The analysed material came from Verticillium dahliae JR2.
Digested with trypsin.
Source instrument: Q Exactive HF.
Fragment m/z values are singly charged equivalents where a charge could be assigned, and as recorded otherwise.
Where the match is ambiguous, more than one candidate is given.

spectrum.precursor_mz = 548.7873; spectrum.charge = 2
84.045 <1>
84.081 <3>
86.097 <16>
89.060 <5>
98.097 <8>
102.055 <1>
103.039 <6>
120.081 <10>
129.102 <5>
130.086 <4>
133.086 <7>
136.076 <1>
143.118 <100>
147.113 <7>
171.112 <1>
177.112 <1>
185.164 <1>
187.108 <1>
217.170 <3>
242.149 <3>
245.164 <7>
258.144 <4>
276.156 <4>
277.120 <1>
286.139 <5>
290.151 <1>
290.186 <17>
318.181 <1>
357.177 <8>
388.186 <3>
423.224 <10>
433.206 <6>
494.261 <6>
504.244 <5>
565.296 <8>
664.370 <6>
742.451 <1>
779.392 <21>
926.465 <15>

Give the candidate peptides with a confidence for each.
[Carbamidomethyl]-IFDVAAFEK (85%)

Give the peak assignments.
147.11 (y1), 276.16 (y2), 423.22 (y3), 494.26 (y4), 565.30 (y5), 664.37 (y6), 779.39 (y7), 926.47 (y8), 171.11 (b1), 318.18 (b2), 433.21 (b3), 129.10 (y1-H2O), 130.09 (y1-NH3), 258.14 (y2-H2O), 143.12 (a1), 290.19 (a2), 242.15 (int. VAA), 277.12 (int. FE), 286.14 (int. DVA), 290.15 (int. AAF), 357.18 (int. DVAA), 84.05 (imm(E-H2O)), 84.08 (imm(K-NH3)), 86.10 (imm(L/I)), 102.06 (imm(E)), 120.08 (imm(F))

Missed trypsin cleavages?
There are none.

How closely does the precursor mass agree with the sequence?
The m/z calculates to 548.7873, so the error is 0.0 ppm.

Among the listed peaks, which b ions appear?
b1, b2 and b3.

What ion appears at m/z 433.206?
The annotation at m/z 433.206 is b3, which stands for the first 3 residues (IFD), charge 1+.